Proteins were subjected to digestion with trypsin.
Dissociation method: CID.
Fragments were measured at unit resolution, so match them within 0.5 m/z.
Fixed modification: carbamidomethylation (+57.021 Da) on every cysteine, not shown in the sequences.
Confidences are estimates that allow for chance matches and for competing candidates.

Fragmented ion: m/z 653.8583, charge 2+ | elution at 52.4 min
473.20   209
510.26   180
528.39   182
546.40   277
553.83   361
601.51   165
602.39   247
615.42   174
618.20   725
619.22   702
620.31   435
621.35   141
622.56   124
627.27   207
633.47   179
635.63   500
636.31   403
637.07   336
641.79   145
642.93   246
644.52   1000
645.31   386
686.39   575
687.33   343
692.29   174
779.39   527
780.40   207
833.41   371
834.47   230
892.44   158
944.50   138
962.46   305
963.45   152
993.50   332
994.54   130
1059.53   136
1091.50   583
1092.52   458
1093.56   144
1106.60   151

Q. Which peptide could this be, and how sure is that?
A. SLITLSTEVDTK (very strong, 99%)

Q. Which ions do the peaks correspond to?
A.
644.52: p-H2O^2
779.39: y7
553.83: y10^2
993.50: y9
780.40: y7 13C
528.39: b5
510.26: b5-H2O
615.42: b6
692.29: y6
892.44: y8
1106.60: y10
944.50: b9
1059.53: b10
994.54: y9 13C